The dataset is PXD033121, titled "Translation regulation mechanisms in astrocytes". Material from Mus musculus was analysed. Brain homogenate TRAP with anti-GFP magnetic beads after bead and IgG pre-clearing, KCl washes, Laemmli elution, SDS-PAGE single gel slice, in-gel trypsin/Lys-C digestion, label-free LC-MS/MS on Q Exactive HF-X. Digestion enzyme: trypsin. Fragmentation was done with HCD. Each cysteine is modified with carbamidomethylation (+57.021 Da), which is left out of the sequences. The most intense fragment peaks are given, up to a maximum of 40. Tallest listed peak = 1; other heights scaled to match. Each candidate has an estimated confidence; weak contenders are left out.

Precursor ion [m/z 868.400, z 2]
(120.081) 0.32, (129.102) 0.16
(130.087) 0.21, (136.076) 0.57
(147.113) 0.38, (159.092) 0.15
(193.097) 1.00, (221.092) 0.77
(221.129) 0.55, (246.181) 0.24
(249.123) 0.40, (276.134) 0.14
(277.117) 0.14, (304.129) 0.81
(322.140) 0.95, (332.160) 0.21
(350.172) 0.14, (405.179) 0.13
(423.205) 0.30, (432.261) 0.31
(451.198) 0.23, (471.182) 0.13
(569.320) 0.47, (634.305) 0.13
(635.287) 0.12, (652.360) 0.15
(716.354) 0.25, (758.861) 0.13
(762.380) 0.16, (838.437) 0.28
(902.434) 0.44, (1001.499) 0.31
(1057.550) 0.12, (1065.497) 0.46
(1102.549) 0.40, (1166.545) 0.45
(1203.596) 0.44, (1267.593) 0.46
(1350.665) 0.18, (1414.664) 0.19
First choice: GYTFTTYWM[Oxidation]HWVK (99%)
PTMs: oxidation on M9
Backbone bonds with an ion: 11 of 12
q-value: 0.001
Protein: ScFv 6H8 protein (scFv 6H8, Q7TQM2)
Neutral mass: 1734.785 Da
Residues whose order the peaks leave open: G1-Y2
Peak labels: y1 at 147.113; y2 at 246.181; y3 at 432.261; y4 at 569.320; y5 at 716.354; y6 at 902.434; y7 at 1065.497; y8 at 1166.545; y9 at 1267.593; y9^2 at 634.305; y10 at 1414.664; b2 at 221.092; b3 at 322.140; y1-H2O at 129.102; y1-NH3 at 130.087; y5-CH4SO at 652.360; y6-CH4SO at 838.437; y7-CH4SO at 1001.499; y8-CH4SO at 1102.549; y9-CH4SO at 1203.596; y10-CH4SO at 1350.665; b3-H2O at 304.129; b4-H2O at 451.198; a2 at 193.097; int. TF-CO at 221.129; int. TF at 249.123; int. TFT-H2O at 332.160; int. TFT at 350.172; int. WM[Oxidation]H at 471.182; F immonium at 120.081; Y immonium at 136.076; W immonium at 159.092